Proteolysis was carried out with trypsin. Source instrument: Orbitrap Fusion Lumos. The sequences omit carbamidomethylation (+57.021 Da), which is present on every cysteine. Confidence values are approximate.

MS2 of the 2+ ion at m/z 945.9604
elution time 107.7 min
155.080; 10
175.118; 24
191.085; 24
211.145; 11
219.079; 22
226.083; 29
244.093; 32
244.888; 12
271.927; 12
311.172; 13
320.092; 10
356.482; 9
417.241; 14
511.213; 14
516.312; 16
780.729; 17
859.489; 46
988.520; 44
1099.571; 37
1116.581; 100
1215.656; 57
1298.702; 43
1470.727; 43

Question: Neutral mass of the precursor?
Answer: 1889.906 Da, which is the difference m/z − 1.00728 multiplied by 2.

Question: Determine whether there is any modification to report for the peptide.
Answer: Yes. What should be reported: oxidation on M6.

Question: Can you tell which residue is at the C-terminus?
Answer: R, that is, arginine.

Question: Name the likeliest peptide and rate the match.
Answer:
  ENIGDM[Oxidation]VQETLEVLER: almost certain, 99%

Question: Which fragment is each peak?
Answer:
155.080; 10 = unknown
175.118; 24 = y1
191.085; 24 = unknown
211.145; 11 = unknown
219.079; 22 = unknown
226.083; 29 = b2-H2O
244.093; 32 = b2
244.888; 12 = unknown
271.927; 12 = unknown
311.172; 13 = unknown
320.092; 10 = internal GDM[Oxidation]
356.482; 9 = unknown
417.241; 14 = y3
511.213; 14 = b5-H2O
516.312; 16 = y4
780.729; 17 = unknown
859.489; 46 = y7
988.520; 44 = y8
1099.571; 37 = y9-NH3
1116.581; 100 = y9
1215.656; 57 = y10
1298.702; 43 = unknown
1470.727; 43 = unknown

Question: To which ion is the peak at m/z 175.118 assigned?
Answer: The peak at m/z 175.118 is assigned to y1, which represents the last residue (R), charge 1+.

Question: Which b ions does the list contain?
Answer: b2.